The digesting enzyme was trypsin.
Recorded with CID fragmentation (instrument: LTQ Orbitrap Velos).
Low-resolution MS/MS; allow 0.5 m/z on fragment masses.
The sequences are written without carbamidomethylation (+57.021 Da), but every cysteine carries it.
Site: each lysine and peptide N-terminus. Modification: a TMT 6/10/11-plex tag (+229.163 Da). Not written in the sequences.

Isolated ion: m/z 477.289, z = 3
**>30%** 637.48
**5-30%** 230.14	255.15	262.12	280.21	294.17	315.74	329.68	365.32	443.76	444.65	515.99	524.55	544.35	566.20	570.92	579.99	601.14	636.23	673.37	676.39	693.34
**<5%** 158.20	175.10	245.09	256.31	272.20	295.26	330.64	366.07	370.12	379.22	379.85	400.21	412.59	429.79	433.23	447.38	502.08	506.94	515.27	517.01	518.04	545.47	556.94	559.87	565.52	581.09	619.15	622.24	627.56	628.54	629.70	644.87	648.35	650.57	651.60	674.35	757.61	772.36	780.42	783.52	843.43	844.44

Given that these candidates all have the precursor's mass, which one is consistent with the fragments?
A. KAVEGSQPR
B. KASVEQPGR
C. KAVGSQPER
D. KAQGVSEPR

Pick A, KAVEGSQPR. A count of matched b and y ions gives 15 for A, 7 for B, 10 for C and 10 for D.

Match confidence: 99%
Fragment annotation:
mz,ion
175.10,y1
255.15,y2-NH3
272.20,y2
329.68,b2++
443.76,b4++
515.99,b6++
544.35,y5
545.47,y5 13C
570.92,b7-H2O++
579.99,b7++
628.54,b8++
673.37,y6
674.35,y6 13C
772.36,y7
843.43,y8
844.44,y8 13C